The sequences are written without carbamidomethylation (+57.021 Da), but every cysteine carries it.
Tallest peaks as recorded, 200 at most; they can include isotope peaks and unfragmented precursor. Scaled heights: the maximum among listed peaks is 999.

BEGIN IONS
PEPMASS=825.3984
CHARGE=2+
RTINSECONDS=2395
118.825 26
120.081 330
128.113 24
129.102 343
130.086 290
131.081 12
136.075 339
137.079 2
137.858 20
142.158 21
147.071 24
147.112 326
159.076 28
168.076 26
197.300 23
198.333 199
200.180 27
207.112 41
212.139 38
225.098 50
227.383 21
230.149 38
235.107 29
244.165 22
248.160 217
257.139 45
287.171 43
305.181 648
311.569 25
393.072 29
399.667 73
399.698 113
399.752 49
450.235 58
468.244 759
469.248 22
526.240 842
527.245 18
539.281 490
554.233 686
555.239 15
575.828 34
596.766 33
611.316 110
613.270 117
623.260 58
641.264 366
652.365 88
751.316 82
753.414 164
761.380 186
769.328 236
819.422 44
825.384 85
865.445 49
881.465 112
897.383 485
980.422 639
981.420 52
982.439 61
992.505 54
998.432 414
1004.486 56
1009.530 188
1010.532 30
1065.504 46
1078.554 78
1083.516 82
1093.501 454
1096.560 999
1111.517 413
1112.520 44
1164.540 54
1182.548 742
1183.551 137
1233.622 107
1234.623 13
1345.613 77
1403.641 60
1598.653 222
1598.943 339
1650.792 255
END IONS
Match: [Gln->pyro-Glu]-QGTFHSQQTLAYGTK
Est. probability: 99%
Other candidates: none
Formula: C73H108N20O24; Mass error: -1.4 ppm; Share of listed intensity explained: 83%; Bonds covered: 11 of 14; Protein's organism: Schistosoma mansoni; Neutral mass: 1648.782 Da; Residues the ladder does not order: Q1-F4
Assigned peaks: 147.112 = y1; 248.160 = y2; 305.181 = y3; 468.244 = y4; 539.281 = y5; 652.365 = y6; 753.414 = y7; 881.465 = y8; 1009.530 = y9; 1096.560 = y10; 1233.622 = y11; 554.233 = b5; 641.264 = b6; 769.328 = b7; 897.383 = b8; 998.432 = b9; 1111.517 = b10; 1182.548 = b11; 1345.613 = b12; 129.102 = y1-H2O; 130.086 = y1-NH3; 230.149 = y2-H2O; 287.171 = y3-H2O; 450.235 = y4-H2O; 992.505 = y9-NH3; 1078.554 = y10-H2O; 623.260 = b6-H2O; 751.316 = b7-H2O; 980.422 = b9-H2O; 1093.501 = b10-H2O; 1164.540 = b11-H2O; 526.240 = a5; 613.270 = a6; 1083.516 = a10; 131.081 = int(GT-CO); 159.076 = int(GT); 207.112 = int(AY-CO); 225.098 = int(HS); 235.107 = int(AY); 120.081 = Imm-F; 136.075 = Imm-Y; 137.079 = Imm-Y isotope; 469.248 = y4 isotope; 527.245 = a5 isotope; 555.239 = b5 isotope; 981.420 = b9-H2O isotope; 1010.532 = y9 isotope; 1112.520 = b10 isotope; 1183.551 = b11 isotope; 1234.623 = y11 isotope

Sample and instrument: Organism: Schistosoma mansoni. Recorded for this sample: material: esophageal fragment of adult worm; time: adult, 45 days after mouse infection. Protease: trypsin. MS instrument: Q Exactive HF.